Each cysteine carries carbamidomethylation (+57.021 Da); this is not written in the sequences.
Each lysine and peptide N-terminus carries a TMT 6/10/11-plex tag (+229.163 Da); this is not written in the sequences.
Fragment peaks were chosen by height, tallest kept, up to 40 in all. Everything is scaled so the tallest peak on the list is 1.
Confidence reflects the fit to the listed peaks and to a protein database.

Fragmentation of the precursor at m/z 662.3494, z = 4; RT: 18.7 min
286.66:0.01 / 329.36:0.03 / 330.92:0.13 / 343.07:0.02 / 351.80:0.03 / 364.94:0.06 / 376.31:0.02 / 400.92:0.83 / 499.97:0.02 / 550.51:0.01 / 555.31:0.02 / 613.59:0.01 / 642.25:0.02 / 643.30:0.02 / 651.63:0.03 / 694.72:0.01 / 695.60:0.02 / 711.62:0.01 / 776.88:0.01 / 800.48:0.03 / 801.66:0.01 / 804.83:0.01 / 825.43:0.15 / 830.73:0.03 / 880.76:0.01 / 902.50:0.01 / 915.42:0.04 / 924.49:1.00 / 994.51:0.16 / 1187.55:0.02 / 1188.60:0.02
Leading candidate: REGIDPTPYYWYTDQRK - confident
Mass error: +1.6 ppm
Matched intensity: 37%
Bond coverage: 3 of 16
Taxon: Homo sapiens
Neutral mass: 2645.368 Da
Ion assignments:
ion	m/z
y1+	376.31
y3++	330.92
b5+	800.48
b5++	400.92
b3-NH3+	555.31
b5+ isotope	801.66

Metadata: Organism(s): Homo sapiens. Conditions of this sample: material: cell line lysate. Proteins were proteolysed with trypsin. For these measurements the instrument was Orbitrap Fusion and fragmentation was done by CID. Fragment m/z values are accurate only to about 0.5.